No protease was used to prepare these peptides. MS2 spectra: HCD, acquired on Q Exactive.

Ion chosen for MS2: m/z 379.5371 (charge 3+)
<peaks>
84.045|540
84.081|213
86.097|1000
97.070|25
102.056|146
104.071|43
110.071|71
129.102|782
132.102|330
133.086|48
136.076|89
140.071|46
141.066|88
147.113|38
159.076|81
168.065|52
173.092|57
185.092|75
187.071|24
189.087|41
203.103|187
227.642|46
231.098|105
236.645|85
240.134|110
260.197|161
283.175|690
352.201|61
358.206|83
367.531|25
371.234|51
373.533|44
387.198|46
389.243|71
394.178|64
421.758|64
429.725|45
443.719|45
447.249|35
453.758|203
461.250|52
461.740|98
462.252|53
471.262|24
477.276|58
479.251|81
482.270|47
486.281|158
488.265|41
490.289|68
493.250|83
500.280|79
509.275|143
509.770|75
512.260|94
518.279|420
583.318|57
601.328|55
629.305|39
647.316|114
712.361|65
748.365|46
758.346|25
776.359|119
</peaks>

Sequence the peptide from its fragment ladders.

The precursor m/z of 379.5371 at charge 3+ translates to a neutral mass of 1135.589 Da.

y ladder (C-terminus first), start = water + proton (19.018):
y1 132.102: +113.084 = L/I
y2 260.197: +128.095 = K
y3 389.243: +129.046 = E
y4 490.289: +101.046 = T
Difference between MH+ and the last y ion: 646.31 = a gap, not read here

Reading from the N-terminal end, the b series starts at a proton (1.007):
b2 231.098: +230.091 = a mass that would fit E + T, or M + V
b3 387.198: +156.100 = R
b4 500.280: +113.082 = L/I
b5 647.316: +147.036 = M(+15.99)
b6 748.365: +101.049 = T
From the last b ion to the whole peptide (MH+, less water): 370.22 = a gap, not read here

Reading, N- to C-terminus: [gap 230.091]RLM[Oxidation]TEKL (unresolved stretches are given as masses). Leu and Ile weigh the same, so both are written L.

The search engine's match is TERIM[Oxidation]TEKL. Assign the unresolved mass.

TE weighs 230.090, for the gap of 230.091.
Calculated mass 1135.591 Da; observed 1135.589 Da.

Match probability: 0.99
Marked peaks:
132.102	y(1)+
260.197	y(2)+
389.243	y(3)+
490.289	y(4)+
453.758	y(7)++
518.279	y(8)++
231.098	b(2)+
387.198	b(3)+
500.280	b(4)+
647.316	b(5)+
748.365	b(6)+
371.234	y(3)-H2O+
236.645	y(4)-H2O++
421.758	y(7)-CH4SO++
486.281	y(8)-CH4SO++
509.275	y(8)-H2O++
509.770	y(8)-NH3++
482.270	b(4)-H2O+
583.318	b(5)-CH4SO+
629.305	b(5)-H2O+
203.103	a(2)+
358.206	precursor-CH4SO+++
373.533	precursor-H2O+++
84.045	imm E-H2O
84.081	imm K-NH3
86.097	imm L/I
102.056	imm E